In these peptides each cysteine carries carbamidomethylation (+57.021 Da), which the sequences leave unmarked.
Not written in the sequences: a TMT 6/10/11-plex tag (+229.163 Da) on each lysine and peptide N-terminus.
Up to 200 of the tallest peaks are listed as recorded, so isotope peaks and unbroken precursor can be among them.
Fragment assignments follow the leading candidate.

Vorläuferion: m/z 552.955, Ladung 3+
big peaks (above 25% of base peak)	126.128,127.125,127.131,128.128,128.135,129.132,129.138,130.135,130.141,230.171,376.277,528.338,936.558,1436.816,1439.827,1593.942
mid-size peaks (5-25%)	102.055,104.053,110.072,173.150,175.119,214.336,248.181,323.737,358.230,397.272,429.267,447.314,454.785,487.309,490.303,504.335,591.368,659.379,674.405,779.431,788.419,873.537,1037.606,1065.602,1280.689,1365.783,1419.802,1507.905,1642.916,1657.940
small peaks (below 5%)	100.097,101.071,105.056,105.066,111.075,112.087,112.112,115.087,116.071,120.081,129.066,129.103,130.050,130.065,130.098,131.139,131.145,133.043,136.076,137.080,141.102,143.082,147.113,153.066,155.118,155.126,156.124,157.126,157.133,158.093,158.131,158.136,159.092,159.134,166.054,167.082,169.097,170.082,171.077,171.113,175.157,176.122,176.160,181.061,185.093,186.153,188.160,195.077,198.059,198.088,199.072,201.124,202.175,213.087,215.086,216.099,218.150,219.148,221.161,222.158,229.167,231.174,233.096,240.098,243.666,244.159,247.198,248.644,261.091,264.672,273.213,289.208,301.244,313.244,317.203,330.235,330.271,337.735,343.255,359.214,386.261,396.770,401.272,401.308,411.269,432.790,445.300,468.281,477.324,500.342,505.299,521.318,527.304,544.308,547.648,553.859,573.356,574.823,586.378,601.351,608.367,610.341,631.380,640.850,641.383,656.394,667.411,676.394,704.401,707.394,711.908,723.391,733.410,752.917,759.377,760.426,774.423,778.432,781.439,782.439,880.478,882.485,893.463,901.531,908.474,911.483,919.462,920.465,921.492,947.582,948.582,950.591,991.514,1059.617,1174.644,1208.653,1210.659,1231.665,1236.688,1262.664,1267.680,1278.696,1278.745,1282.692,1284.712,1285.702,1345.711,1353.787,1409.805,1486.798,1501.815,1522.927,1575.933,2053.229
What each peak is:
* 376.277 = y1 +K
* 504.335 = y2 +Q
* 591.368 = y3 +S
* 358.230 = b1 +Q
* 429.267 = b2 +A
* 528.338 = b3 +V
* 659.379 = b4 +M
* 788.419 = b5 +E
* 919.462 = b6 +M
* 487.309 = y2-NH3
* 244.159 = y2-NH3(2+)
* 573.356 = y3-H2O
* 674.405 = y4-CH4SO
* 330.235 = a1
* 401.272 = a2
* 500.342 = a3
* 631.380 = a4
* 760.426 = a5
* 101.071 = immonium Q
* 102.055 = immonium E
* 104.053 = immonium M
* 230.171 = tag ion
* 126.128 = reporter ion
* 127.125 = reporter ion
* 127.131 = reporter ion
* 128.128 = reporter ion
* 128.135 = reporter ion
* 129.132 = reporter ion
* 129.138 = reporter ion
* 130.135 = reporter ion
* 130.141 = reporter ion
* 131.139 = reporter ion
* 131.145 = reporter ion
* 105.056 = immonium M 13C
* 231.174 = tag ion 13C
* 920.465 = b6 13C
Assignment: QAVMEMM[Oxidation]SQK
Confidence in the match: low, 55%
Alternatives: QAVMEM[Oxidation]MSQK, low, 40%
Protein match: Prefoldin subunit 5 (PFDN5, Q99471)
Precursor neutral mass: 1655.843 Da

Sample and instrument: Sample: Homo sapiens. Conditions of this sample: strain: iPSC line with NKX2-1 GFP and SFTPC tdTomato reporters; material: iPSC-derived alveolar epithelial type 2 cells; genotype: doxycycline-inducible KRAS G12D in AAVS1; extract: whole proteome; tmt mix: doxycycline vs vehicle. enzyme=trypsin. Source instrument: Q Exactive HF-X. Charge deconvolution was applied to those fragments whose charge was readable.